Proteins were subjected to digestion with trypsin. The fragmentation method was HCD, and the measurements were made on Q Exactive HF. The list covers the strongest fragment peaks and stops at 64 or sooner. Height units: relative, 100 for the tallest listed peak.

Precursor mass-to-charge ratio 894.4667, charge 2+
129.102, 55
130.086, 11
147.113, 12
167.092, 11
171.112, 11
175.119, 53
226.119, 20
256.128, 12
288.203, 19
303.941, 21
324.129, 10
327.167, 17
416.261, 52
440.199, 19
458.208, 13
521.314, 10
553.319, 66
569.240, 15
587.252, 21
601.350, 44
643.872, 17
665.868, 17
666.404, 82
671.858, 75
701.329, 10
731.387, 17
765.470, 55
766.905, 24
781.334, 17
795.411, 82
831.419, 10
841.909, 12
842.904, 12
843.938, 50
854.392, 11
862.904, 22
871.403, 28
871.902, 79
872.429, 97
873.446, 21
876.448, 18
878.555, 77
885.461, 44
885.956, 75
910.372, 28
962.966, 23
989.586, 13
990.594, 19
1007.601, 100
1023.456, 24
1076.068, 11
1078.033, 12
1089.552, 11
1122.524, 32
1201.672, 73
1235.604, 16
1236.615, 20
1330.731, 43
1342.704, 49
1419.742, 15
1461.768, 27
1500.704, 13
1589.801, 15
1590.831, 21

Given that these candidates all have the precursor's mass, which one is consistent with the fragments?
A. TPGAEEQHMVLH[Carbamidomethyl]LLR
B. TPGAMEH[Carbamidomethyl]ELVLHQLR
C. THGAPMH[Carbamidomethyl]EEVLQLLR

TPGAMEH[Carbamidomethyl]ELVLHQLR, listed as B.

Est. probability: 90%
Peak identities: y1+ = 175.119; y2+ = 288.203; y3+ = 416.261; y4+ = 553.319; y5+ = 666.404; y6+ = 765.470; y7+ = 878.555; y8+ = 1007.601; y9+ = 1201.672; y9++ = 601.350; y10+ = 1330.731; y10++ = 665.868; y11+ = 1461.768; y11++ = 731.387; y12++ = 766.905; y13+ = 1589.801; y13++ = 795.411; y14++ = 843.938; b3+ = 256.128; b4+ = 327.167; b5+ = 458.208; b6+ = 587.252; b7+ = 781.334; b8+ = 910.372; b9+ = 1023.456; b10+ = 1122.524; b11+ = 1235.604; b13+ = 1500.704; y8-H2O+ = 989.586; b5-H2O+ = 440.199; b6-H2O+ = 569.240; a2+ = 171.112; precursor-H2O++ = 885.461; precursor-NH3++ = 885.956; PGA internal = 226.119; EH[Carbamidomethyl] internal = 324.129; b11+ iso1 = 1236.615